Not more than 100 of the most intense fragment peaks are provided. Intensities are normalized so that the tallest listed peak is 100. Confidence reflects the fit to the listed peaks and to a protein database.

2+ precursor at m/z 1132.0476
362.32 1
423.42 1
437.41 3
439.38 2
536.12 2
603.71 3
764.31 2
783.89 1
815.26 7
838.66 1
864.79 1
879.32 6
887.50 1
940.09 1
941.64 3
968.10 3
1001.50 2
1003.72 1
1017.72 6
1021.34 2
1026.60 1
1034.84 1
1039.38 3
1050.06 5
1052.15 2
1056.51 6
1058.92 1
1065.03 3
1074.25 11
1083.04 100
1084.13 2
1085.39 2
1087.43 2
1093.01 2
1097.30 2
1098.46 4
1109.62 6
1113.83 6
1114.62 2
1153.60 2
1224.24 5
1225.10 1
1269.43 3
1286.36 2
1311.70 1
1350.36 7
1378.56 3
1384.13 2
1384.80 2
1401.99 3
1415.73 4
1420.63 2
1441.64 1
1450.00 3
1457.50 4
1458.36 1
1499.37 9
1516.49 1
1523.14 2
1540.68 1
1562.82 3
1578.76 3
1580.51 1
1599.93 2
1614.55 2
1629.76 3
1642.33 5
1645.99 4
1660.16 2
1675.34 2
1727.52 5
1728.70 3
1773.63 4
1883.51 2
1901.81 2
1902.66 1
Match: LPLIVIDDDDDGS[Phospho]PDLKNTK
How sure: 0.99
Molecular formula: C94H156N23O39P | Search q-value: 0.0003 | Protein: Germ cell nuclear acidic protein (Gcna, A0A1D9BZF0) | Position in protein: 106-125 | Precursor neutral mass: 2262.081 Da | Residues the ladder does not order: L1-V5, I6-D7, G12-S13, P14-L16, K17-K20
Marked peaks:
mz,ion
1083.04,precursor-H3PO4^2
1499.37,y13
815.26,y7
1350.36,b13-H3PO4
879.32,b8
1056.51,y10-H3PO4
1727.52,y15
1773.63,b16
1039.38,y9
1269.43,y11
536.12,b5
1286.36,y12-H3PO4
1516.49,y14-H3PO4

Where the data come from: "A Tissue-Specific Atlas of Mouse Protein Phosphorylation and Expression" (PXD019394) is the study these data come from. Organism of origin: Mus musculus. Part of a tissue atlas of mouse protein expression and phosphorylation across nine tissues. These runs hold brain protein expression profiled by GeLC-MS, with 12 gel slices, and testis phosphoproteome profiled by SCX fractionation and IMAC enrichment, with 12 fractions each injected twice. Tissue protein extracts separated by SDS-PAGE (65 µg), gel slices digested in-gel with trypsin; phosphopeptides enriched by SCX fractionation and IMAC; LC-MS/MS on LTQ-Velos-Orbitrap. Sample details: run type: fraction series; material: testis; extract: phosphopeptides, SCX-IMAC enrichment; fraction: 7. The protease here was trypsin. Fragmentation = CID. Expect fragment mass errors of up to 0.5 m/z.